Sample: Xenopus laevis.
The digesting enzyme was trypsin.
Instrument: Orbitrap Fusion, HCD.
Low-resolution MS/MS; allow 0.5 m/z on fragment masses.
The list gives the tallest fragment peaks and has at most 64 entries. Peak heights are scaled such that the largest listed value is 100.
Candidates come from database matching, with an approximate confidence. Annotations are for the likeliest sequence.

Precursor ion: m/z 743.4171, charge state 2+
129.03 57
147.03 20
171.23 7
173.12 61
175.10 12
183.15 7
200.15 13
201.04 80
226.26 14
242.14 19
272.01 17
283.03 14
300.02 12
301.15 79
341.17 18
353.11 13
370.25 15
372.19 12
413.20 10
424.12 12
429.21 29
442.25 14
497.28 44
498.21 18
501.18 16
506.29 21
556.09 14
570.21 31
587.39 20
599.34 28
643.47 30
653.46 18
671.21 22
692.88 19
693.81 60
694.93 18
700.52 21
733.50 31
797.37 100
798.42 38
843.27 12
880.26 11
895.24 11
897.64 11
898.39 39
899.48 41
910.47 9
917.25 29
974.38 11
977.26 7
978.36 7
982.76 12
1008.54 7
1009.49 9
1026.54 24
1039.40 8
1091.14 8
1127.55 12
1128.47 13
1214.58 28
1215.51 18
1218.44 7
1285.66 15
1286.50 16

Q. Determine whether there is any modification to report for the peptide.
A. No, nothing to report.

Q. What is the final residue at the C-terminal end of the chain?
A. Lysine, K.

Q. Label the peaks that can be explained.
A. 147.03: y1; 301.15: y3; 429.21: y4; 587.39: y6; 797.37: y8; 898.39: y9; 1026.54: y10; 1127.55: y11; 1214.58: y12; 1285.66: y13; 643.47: y13 2+; 201.04: b2; 272.01: b3; 899.48: b9; 129.03: y1-H2O; 283.03: y3-H2O; 1008.54: y10-H2O; 1009.49: y10-NH3; 183.15: b2-H2O; 341.17: b4-H2O; 442.25: b5-H2O; 570.21: b6-H2O; 671.21: b7-H2O; 1039.40: b11-H2O; 173.12: a2; 798.42: y8 iso1; 1215.51: y12 iso1

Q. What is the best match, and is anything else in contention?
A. SLASTQTPLSAKPGK - 99%

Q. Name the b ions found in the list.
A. b2, b3 and b9.

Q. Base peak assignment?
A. m/z 797.37: y8, the last 8 residues (PLSAKPGK), charge 1+.